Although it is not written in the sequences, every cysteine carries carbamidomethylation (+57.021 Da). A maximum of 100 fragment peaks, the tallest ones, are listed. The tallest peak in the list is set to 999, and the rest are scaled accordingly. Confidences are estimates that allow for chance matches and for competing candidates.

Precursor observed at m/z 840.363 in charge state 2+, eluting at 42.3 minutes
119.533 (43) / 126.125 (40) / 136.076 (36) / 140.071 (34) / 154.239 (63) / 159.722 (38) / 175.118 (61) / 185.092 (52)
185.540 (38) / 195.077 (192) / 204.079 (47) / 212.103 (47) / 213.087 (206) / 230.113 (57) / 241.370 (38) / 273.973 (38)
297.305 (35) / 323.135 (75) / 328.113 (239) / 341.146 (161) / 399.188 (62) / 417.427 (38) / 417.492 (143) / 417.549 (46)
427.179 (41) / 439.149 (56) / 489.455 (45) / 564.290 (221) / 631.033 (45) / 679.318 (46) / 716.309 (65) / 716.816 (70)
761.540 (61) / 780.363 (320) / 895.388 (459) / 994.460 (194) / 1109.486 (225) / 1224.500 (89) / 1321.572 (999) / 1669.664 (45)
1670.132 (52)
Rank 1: ETQPDDVDTDNQFR [very strong]
Mods: none; Formula: C68H102N20O30; Share of listed intensity explained: 72%; Bonds covered: 9 of 13; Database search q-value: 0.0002; Observed mass: 1678.711 Da; Stretches of unproven order: E1-Q3, N11-F13
Labelled peaks:
175.118	y1
212.103	int(TQ-H2O)
213.087	b2-H2O
230.113	int(TQ)
328.113	int(PDD)
341.146	b3-H2O
427.179	int(PDDV)
564.290	y4
679.318	y5
716.309	y12-H2O^2
716.816	y12-H2O^2 iso1
780.363	y6
895.388	y7
994.460	y8
1109.486	y9
1224.500	y10
1321.572	y11

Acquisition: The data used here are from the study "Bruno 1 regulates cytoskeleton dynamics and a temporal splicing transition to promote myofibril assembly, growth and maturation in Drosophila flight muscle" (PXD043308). The material is from Drosophila melanogaster. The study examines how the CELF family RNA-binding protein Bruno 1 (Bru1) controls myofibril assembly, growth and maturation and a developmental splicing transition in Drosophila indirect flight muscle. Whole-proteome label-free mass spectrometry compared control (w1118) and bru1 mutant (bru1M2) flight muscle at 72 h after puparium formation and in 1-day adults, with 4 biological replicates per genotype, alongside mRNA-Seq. Digestion protease: trypsin. The instrument was Q Exactive HF, and the fragmentation method was HCD.